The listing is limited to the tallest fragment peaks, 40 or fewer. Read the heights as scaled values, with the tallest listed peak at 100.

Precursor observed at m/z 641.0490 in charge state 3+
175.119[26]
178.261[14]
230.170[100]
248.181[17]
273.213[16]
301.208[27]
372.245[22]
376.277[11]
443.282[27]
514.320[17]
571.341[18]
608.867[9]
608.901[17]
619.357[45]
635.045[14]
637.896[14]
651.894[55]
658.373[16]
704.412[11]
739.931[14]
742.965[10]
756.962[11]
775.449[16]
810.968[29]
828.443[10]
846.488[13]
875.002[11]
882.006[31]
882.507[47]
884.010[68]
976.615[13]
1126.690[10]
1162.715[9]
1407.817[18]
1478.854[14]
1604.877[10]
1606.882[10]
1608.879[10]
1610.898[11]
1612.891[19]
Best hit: [TMT6plex]-AAAAGSTSVK[TMT6plex]PIFSR [very high]
Formula: C80[13C]8H147N21[15N]2O24 | Theoretical neutral mass: 1920.1198 Da | Mass error: +2.8 ppm | Intensity explained: 61% | Bonds covered: 11 of 14 | From protein: NADH dehydrogenase [ubiquinone] 1 alpha subcomplex subunit 6 (Ndufa6, G3I0F4) | Location: 9-23 | Organism: Cricetulus griseus | Neutral mass: 1920.125 Da
Marked peaks:
ion	m/z
cleaved tag	230.17
b10(2+)	651.89
y5	619.36
y14(2+)	810.97
b3	443.28
b1	301.21
y1	175.12
b2	372.25
y11	1407.82
b5	571.34
b4	514.32
a1	273.21
y13(2+)	775.45
b6	658.37
y12(2+)	739.93
y12	1478.85
precursor-H2O(3+)	635.05
y6	976.62
y11(2+)	704.41
b12(2+)	756.96
b8-H2O	828.44
y8	1162.72

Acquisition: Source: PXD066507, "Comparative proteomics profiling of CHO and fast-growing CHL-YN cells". The biological source of the sample is Cricetulus griseus. The sample: tmt channels: CHO-K1-IgG cells, CHL-YN-IgG cells, lung tissue (triplicates); fraction: 24. The proteins were cleaved with trypsin. The measurements used Orbitrap Fusion Lumos as the mass spectrometer and HCD for fragmentation.